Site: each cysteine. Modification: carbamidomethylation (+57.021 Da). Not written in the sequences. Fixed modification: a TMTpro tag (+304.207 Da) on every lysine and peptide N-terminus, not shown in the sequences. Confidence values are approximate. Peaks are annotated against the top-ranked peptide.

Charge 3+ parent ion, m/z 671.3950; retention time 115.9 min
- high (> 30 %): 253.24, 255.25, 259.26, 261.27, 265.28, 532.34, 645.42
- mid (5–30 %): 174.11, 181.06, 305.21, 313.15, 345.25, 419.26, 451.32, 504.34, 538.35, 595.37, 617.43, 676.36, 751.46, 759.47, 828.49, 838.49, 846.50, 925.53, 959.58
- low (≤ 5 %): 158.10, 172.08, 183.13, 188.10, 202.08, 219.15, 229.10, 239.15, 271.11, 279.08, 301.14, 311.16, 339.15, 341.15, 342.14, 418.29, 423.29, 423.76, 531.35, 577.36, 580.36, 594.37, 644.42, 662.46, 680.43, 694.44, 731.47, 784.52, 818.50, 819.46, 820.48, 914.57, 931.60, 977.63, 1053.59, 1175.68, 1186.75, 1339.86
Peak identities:
451.32: y1
538.35: y2
595.37: y3
694.44: y4
751.46: y5
838.49: y6
925.53: y7
1053.59: y8
419.26: b1
532.34: b2
645.42: b3
759.47: b4
846.50: b5
959.58: b6
820.48: y6-H2O
828.49: b5-H2O
504.34: a2
617.43: a3
731.47: a4
818.50: a5
305.21: whole tag
Candidate sequences:
- NLLNSLQSSGVGSK (confidence 99%)
Formula: C74[13C]14H152N20[15N]4O28
Calculated monoisotopic mass: 2011.1559 Da
Mass error: +3.6 ppm
Explained intensity: 32%
Cleavages seen: 13 of 13

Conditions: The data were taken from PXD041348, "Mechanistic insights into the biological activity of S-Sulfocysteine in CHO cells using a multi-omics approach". The material is from Cricetulus griseus. Experimental condition: run type: fraction series; strain: CHO-K1 GS; material: cells; extract: tryptic peptides, high pH reversed-phase fraction; fraction: fraction 4. Protease: trypsin. MS used: timsTOF Pro.